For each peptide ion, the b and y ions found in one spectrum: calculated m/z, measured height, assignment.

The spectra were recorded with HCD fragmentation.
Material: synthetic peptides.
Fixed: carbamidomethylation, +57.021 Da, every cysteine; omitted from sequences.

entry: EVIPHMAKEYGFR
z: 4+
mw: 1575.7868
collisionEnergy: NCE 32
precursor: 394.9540
mz_array: [175.119, 229.118, 271.640, 322.187, 379.209, 380.187, 400.208, 412.538, 435.727, 468.232, 501.247, 542.272, 569.777, 618.303, 671.315, 799.410, 870.447, 1001.487, 1138.546]
intensity_array: [25, 3, 7, 14, 98, 67, 16, 81, 14, 4, 48, 100, 99, 34, 62, 24, 53, 40, 2]
ann: ["y1", "b2", "y4++", "y2", "y3", "y9+++", "y6++", "y10+++", "y7++", "b12+++", "y8++", "y4", "y9++", "y10++", "y5", "y6", "y7", "y8", "y9"]

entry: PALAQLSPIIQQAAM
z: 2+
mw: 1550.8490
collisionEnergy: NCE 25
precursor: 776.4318
mz_array: [150.058, 169.097, 221.095, 282.181, 292.133, 353.218, 420.191, 481.277, 548.250, 594.361, 681.393, 871.471, 891.530, 958.503, 1004.614, 1132.672, 1260.731, 1331.768]
intensity_array: [26, 9, 20, 17, 14, 17, 14, 26, 23, 74, 71, 49, 94, 11, 100, 37, 14, 9]
ann: ["y1", "b2", "y2", "b3", "y3", "b4", "y4", "b5", "y5", "b6", "b7", "y8", "b9", "y9", "b10", "b11", "b12", "b13"]

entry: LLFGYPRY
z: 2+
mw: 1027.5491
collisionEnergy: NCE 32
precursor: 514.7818
mz_array: [227.175, 401.698, 435.235, 598.298, 655.320, 802.388, 915.472]
intensity_array: [19, 3, 15, 8, 49, 100, 11]
ann: ["b2", "y6++", "y3", "y4", "y5", "y6", "y7"]

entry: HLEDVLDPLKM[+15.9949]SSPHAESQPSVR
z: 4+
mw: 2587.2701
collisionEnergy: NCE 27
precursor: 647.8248
mz_array: [251.150, 458.272, 572.619, 589.633, 594.288, 596.298, 639.312, 673.363, 714.830, 778.878, 780.050, 802.405, 817.744, 822.399, 873.442, 883.946]
intensity_array: [20, 13, 13, 100, 13, 13, 13, 13, 13, 7, 27, 13, 13, 53, 13, 13]
ann: ["b2", "y4", "b15+++", "y16+++", "b5", "b16+++", "b17+++", "y6", "y13++", "y14++", "y21+++", "y7", "y22+++", "b7", "y8", "y16++"]

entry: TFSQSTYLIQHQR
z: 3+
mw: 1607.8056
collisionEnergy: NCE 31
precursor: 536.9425
mz_array: [175.119, 249.123, 303.178, 341.193, 397.735, 440.236, 479.267, 529.791, 568.295, 573.307, 637.336, 680.852, 754.386, 794.463, 957.526, 1058.574, 1145.606]
intensity_array: [16, 60, 24, 9, 10, 44, 15, 17, 82, 59, 17, 100, 8, 53, 34, 30, 50]
ann: ["y1", "b2", "y2", "y5++", "y6++", "y3", "y7++", "y8++", "y4", "y9++", "y10++", "y11++", "y12++", "y6", "y7", "y8", "y9"]

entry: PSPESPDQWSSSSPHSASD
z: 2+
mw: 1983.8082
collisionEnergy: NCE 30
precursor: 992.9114
mz_array: [185.092, 221.077, 379.146, 411.187, 498.219, 516.205, 613.258, 638.265, 700.290, 710.299, 744.305, 787.322, 787.821, 803.842, 838.358, 847.358, 874.354, 882.877, 900.869, 926.393, 944.385, 961.386, 1024.437, 1111.469, 1147.465, 1275.524, 1285.533, 1372.565, 1390.551, 1469.618, 1487.603, 1574.635]
intensity_array: [44, 8, 7, 40, 44, 29, 100, 3, 23, 16, 18, 20, 20, 17, 20, 10, 39, 16, 100, 13, 17, 61, 10, 7, 34, 16, 3, 6, 6, 6, 53, 20]
ann: ["b2", "y2", "y4", "b4", "b5", "y5", "y6", "y12++", "y7", "b7", "y14++", "y8", "y15++", "b15++", "b8", "b16++", "y9", "b17++", "y17++", "b18++", "y18++", "y10", "b9", "b10", "y11", "y12", "b12", "b13", "y13", "b14", "y14", "y15"]

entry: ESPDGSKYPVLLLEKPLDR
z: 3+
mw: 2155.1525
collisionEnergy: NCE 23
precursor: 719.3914
mz_array: [500.283, 757.420]
intensity_array: [100, 100]
ann: ["y4", "y6"]

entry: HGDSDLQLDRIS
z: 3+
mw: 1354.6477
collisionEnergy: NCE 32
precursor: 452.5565
mz_array: [106.050, 110.071, 195.088, 310.115, 375.235, 397.147, 490.262, 512.174, 523.777, 603.346, 625.258, 731.405, 753.316]
intensity_array: [5, 19, 12, 6, 14, 4, 32, 100, 10, 57, 23, 18, 8]
ann: ["y1", "imm(H)", "b2", "b3", "y3", "b4", "y4", "b5", "y9++", "y5", "b6", "y6", "b7"]